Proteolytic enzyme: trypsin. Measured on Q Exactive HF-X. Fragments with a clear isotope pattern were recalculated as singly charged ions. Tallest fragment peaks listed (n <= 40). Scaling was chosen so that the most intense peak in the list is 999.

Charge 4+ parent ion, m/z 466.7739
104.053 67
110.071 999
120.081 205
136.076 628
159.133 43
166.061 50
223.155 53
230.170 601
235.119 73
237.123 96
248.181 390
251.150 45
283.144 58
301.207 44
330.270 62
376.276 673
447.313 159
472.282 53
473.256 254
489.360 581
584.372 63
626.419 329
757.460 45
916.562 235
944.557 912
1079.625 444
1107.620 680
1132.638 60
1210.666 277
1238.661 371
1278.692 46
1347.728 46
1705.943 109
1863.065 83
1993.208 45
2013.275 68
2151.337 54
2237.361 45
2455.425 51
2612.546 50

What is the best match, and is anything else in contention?
(+229.16)-AGDNK(+229.16)YMHLK(+229.16) (confidence 99%)

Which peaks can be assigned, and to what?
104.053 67 Imm-M
110.071 999 Imm-H
120.081 205 unassigned
136.076 628 Imm-Y
159.133 43 unassigned
166.061 50 unassigned
223.155 53 HL-CO internal
230.170 601 whole tag
235.119 73 unassigned
237.123 96 unassigned
248.181 390 unassigned
251.150 45 HL internal
283.144 58 unassigned
301.207 44 b1
330.270 62 unassigned
376.276 673 y1
447.313 159 unassigned
472.282 53 unassigned
473.256 254 b3
489.360 581 y2
584.372 63 unassigned
626.419 329 y3
757.460 45 y4
916.562 235 a5
944.557 912 b5
1079.625 444 a6
1107.620 680 b6
1132.638 60 unassigned
1210.666 277 a7
1238.661 371 b7
1278.692 46 unassigned
1347.728 46 unassigned
1705.943 109 unassigned
1863.065 83 unassigned
1993.208 45 unassigned
2013.275 68 unassigned
2151.337 54 unassigned
2237.361 45 unassigned
2455.425 51 unassigned
2612.546 50 unassigned

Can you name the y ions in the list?
y1, y2, y3 and y4.

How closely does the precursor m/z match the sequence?
Expected m/z 466.7734; deviation +1.1 ppm.